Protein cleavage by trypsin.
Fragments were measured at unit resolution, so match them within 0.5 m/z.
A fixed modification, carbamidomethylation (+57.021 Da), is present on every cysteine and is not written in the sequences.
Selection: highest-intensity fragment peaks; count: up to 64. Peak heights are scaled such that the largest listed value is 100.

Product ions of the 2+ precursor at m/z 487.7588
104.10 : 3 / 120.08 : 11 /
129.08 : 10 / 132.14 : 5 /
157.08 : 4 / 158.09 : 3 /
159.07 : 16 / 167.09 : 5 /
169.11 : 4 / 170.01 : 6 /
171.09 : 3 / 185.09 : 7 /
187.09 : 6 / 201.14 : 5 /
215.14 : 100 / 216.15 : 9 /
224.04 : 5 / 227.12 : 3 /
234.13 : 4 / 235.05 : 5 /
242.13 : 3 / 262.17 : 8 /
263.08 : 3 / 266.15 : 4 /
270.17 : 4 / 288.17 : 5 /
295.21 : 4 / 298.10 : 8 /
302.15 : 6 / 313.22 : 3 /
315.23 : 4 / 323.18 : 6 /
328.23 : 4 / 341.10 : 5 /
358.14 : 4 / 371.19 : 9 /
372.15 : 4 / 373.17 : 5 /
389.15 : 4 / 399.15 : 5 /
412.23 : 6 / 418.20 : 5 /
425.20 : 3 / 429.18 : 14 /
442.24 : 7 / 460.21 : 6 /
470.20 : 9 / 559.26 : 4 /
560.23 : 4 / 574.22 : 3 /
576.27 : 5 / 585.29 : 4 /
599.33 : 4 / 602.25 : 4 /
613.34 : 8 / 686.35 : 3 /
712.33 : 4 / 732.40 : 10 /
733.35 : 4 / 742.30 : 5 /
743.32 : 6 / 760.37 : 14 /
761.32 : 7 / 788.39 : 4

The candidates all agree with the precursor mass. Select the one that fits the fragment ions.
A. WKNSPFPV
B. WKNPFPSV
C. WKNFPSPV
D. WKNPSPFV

C, that is, WKNFPSPV. Ion matches (b and y): 6 for A, 4 for B, 9 for C and 4 for D.

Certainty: confident
Peak annotations:
120.08	F immonium
215.14	y2
298.10	b2-NH3
302.15	y3
315.23	b2
399.15	y4
412.23	b3-NH3
429.18	b3
559.26	b4-NH3
576.27	b4
732.40	a6
742.30	b6-H2O
743.32	b6-NH3
760.37	b6
761.32	b6 M+1
788.39	y7